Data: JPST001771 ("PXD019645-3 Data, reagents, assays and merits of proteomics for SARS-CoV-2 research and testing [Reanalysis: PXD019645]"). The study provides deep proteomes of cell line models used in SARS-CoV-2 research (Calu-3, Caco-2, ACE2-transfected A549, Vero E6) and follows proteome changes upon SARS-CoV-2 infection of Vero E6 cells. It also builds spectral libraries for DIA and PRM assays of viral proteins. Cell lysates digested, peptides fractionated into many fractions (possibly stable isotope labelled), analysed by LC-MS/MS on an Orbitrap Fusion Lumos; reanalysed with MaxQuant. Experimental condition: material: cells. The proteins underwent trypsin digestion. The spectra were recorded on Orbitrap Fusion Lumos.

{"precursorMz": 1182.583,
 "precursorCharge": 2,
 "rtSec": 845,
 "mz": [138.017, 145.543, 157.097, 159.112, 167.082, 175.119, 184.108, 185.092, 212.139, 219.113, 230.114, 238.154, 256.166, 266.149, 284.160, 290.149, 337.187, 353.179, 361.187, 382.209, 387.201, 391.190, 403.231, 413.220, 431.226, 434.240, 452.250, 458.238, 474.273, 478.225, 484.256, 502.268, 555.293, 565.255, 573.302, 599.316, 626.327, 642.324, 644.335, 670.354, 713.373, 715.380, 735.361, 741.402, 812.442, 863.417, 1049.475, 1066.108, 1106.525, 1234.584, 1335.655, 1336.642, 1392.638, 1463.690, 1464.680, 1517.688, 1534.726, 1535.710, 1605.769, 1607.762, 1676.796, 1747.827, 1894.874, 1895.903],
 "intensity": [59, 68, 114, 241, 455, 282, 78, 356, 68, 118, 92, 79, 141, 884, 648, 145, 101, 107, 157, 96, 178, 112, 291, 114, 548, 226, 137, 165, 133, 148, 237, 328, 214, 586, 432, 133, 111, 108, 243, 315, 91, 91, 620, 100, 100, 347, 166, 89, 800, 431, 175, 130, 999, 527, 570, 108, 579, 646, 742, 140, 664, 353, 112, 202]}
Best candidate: SVPSVFAAAAAGTQGWQGLSSSER (probable, 90%) or SPVSVFAAAAAGTQGWQGLSSSER (outside chance, 10%)
These differ by one swap of neighbours.
Mods: none; Monoisotopic mass: 2363.1506 Da; Backbone bonds with an ion: 17 of 23; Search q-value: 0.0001
Annotated peaks (best match): 157.097 int. PS-CO, 159.112 a2, 167.082 int. PS-H2O, 175.119 y1, 185.092 int. PS, 219.113 int. FA, 230.114 int. TQ, 256.166 a3, 266.149 b3-H2O, 284.160 b3, 290.149 int. FAA, 353.179 b4-H2O, 361.187 int. FAAA, 391.190 y3, 431.226 int. PSVF, 452.250 b5-H2O, 478.225 y4, 502.268 int. PSVFA, 565.255 y5, 573.302 int. PSVFAA, 599.316 b6-H2O, 670.354 b7-H2O, 735.361 y7, 741.402 b8-H2O, 812.442 b9-H2O, 863.417 y8, 1106.525 y10, 1234.584 y11, 1335.655 y12, 1392.638 y13, 1463.690 y14, 1517.688 y15-NH3, 1534.726 y15, 1605.769 y16, 1676.796 y17, 1747.827 y18, 1894.874 y19